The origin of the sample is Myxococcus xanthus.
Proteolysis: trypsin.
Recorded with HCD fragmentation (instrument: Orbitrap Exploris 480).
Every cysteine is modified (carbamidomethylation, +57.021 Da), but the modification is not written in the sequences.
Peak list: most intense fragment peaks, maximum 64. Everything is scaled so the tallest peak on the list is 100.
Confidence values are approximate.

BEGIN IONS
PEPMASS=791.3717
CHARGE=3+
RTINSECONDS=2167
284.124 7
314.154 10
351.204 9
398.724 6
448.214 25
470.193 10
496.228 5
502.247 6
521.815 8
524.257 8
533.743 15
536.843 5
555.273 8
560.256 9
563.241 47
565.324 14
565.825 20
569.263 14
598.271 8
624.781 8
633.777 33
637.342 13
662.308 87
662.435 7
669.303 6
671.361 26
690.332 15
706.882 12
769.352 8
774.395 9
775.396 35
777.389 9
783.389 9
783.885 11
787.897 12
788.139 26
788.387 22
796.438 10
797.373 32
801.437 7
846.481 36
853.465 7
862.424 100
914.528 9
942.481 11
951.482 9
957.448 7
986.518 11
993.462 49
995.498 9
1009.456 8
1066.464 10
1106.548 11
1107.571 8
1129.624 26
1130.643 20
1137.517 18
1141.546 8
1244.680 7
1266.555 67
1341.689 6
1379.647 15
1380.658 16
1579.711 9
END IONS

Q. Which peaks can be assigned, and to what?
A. 448.214 = y4, 563.241 = y5, 662.308 = y6, 775.396 = y7, 862.424 = y8, 993.462 = y9, 1106.548 = y10, 524.257 = b4, 637.342 = b5, 797.373 = b6, 1009.456 = b8, 1066.464 = b9, 533.743 = b9(2+), 1137.517 = b10, 569.263 = b10(2+), 1266.555 = b11, 633.777 = b11(2+), 1379.647 = b12, 690.332 = b12(2+), 496.228 = b8-H2O(2+), 560.256 = b10-H2O(2+), 624.781 = b11-H2O(2+), 1579.711 = b14-H2O, 1380.658 = b12 iso1

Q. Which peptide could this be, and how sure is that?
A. TVWHLCPDGAELMSLVDSEGR
Conf.: 0.99
Competing matches: none close

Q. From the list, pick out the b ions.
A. b4, b5, b6, b8, b9, b10, b11 and b12.

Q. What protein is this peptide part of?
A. Uncharacterized protein (MXAN_0745, Q1DEB2), residues 61 to 81.

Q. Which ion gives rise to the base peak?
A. Assignment for m/z 862.424: y8, i.e. the last 8 residues (SLVDSEGR), charge 1+.